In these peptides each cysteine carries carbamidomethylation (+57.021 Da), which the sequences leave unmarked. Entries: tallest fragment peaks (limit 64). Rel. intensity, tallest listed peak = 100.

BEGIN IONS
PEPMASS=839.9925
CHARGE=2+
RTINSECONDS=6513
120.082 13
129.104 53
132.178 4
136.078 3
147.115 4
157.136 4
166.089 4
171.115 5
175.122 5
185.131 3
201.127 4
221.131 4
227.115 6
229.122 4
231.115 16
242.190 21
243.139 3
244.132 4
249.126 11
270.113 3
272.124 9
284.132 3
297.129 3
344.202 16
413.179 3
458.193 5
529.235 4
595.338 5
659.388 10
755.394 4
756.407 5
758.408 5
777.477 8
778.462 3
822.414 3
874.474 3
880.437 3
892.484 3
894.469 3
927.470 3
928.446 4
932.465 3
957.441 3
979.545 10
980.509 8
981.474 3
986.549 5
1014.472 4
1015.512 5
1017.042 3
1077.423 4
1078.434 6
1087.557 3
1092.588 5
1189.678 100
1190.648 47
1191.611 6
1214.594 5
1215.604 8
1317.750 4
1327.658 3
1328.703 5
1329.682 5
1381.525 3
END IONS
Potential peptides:
* FTLKPISDSVGVFLR (99%)
Modifications: none
Calculated mass: 1677.9454 Da
Intensity explained: 41%
Bond coverage: 8 of 14
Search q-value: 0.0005
Protein match: Calcium uniporter protein, mitochondrial (MCU, Q8NE86)
Residues: 99-113
Species: Homo sapiens
Cleavage: one end was not made by the enzyme
Stretches of unproven order: F1-T2, S9-L14
Fragment assignments: 120.082 [imm F], 175.122 [y1], 221.131 [a2], 231.115 [b2-H2O], 244.132 [SVG internal], 249.126 [b2], 344.202 [b3-H2O], 595.338 [y11(2+)], 659.388 [y12(2+)], 777.477 [y7], 874.474 [y8-H2O], 892.484 [y8], 979.545 [y9], 1092.588 [y10], 1189.678 [y11], 1317.750 [y12]

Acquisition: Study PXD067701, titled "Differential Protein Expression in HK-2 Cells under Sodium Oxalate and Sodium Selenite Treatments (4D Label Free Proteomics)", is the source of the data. Sample from Homo sapiens. Sample conditions: strain: HK-2; material: cells. Digest: trypsin. Fragmentation by HCD; spectra measured on Q Exactive.